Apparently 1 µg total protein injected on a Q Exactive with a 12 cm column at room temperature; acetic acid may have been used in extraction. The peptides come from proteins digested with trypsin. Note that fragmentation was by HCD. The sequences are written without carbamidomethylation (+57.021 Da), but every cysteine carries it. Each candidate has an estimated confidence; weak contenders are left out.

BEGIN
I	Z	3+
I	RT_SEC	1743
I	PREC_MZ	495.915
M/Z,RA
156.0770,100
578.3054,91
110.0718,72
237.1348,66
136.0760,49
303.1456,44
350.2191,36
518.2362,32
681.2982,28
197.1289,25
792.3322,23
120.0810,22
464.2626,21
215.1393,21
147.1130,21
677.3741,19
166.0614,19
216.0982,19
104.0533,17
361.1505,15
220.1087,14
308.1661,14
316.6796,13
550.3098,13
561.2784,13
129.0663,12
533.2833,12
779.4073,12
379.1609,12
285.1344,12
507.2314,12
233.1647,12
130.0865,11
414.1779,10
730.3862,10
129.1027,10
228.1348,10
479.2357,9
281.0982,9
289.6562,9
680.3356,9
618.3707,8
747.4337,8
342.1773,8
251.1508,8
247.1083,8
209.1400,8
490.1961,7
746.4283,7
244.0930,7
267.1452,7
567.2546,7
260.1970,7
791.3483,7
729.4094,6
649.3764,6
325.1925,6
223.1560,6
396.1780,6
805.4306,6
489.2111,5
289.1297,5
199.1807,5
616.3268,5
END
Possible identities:
1. VHINNVQYSQFH (secure, 99%)
Modified residues: none | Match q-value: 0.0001
Annotation: [(110.07, "imm H"), (120.08, "imm F"), (136.08, "imm Y"), (156.08, "y1"), (209.14, "a2"), (216.10, "int. SQ"), (223.16, "int. HI-CO"), (228.13, "int. IN"), (237.13, "b2"), (251.15, "int. HI"), (285.13, "y2-H2O"), (289.66, "b5++"), (303.15, "y2"), (342.18, "int. INN"), (350.22, "b3"), (361.15, "int. QYS-H2O"), (379.16, "int. QYS"), (396.18, "y6-H2O++"), (414.18, "y3-NH3"), (464.26, "b4"), (479.24, "int. HINN"), (518.24, "y4"), (550.31, "a5"), (561.28, "b5-NH3"), (578.31, "b5"), (649.38, "a6"), (677.37, "b6"), (681.30, "y5"), (791.35, "y6-H2O"), (792.33, "y6-NH3"), (805.43, "b7")]